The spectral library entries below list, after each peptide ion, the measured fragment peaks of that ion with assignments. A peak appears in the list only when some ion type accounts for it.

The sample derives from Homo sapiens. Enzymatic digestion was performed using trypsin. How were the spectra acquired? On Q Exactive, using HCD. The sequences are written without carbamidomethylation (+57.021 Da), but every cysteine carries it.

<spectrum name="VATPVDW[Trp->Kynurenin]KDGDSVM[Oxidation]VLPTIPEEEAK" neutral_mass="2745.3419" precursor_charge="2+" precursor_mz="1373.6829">
<mz>129.10 169.13 171.11 197.13 199.11 218.15 227.10 272.16 312.16 329.18 347.19 356.14 413.20 458.22 476.23 485.19 502.23 556.22 565.30 583.31 605.28 630.32 684.32 702.33 745.35 773.38 815.41 901.48 916.46 995.50 998.50 1013.51 1016.50 1082.53 1126.60 1188.55 1206.10 1225.67 1238.10 1308.70 1341.68 1364.67 1494.81 1558.80 1620.76 1669.84 1715.83 1730.85 1733.84 1845.88 1981.03 2045.03</mz>
<rel>17 17 23 17 15 32 24 20 51 50 36 34 15 15 66 77 36 71 19 20 19 39 49 1000 16 24 82 19 27 37 15 658 60 26 129 65 18 27 41 25 66 22 16 30 24 34 18 20 65 18 15 27</rel>
<label>"y1-H2O" "internal PV-CO" "b2" "internal PV" "internal TP" "y2" "internal PE" "b3" "internal PVD" "y3-H2O" "y3" "internal PEE" "internal TPVD" "y4-H2O" "y4" "internal PEEE" "internal PVDW[Trp->Kynurenin]" "internal PEEEA" "b6-H2O" "b6" "y5" "internal PVDW[Trp->Kynurenin]K" "y6-H2O" "y6" "internal PVDW[Trp->Kynurenin]KD" "b7" "y7" "b8" "y8" "y9-H2O" "b9-H2O" "y9" "b9" "y19^2" "y10" "b11" "y22-CH4SO^2" "y11" "y22^2" "y12-CH4SO" "prec-CH4SO^2" "prec-H2O^2" "y14-CH4SO" "y14" "b15" "b16-CH4SO" "b16-H2O" "y16" "b16" "y17" "b19-CH4SO" "b19"</label>
</spectrum>
Est. probability: 0.90

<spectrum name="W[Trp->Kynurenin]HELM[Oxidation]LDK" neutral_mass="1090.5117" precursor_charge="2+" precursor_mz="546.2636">
<mz>102.06 110.07 129.10 130.09 147.11 163.09 262.14 328.14 375.22 419.23 451.23 458.26 522.26 537.75 571.34 635.34 700.39 746.37 764.38 837.44 901.44</mz>
<rel>161 371 1000 352 556 549 256 232 162 122 216 93 143 277 179 224 445 96 564 603 762</rel>
<label>"immonium E" "immonium H" "y1-H2O" "y1-NH3" "y1" "a1" "y2" "b2" "y3" "y7-CH4SO^2" "y7^2" "y4-CH4SO" "y4" "prec-NH3^2" "y5-CH4SO" "y5" "y6-CH4SO" "y6-H2O" "y6" "y7-CH4SO" "y7"</label>
</spectrum>
Est. probability: 0.90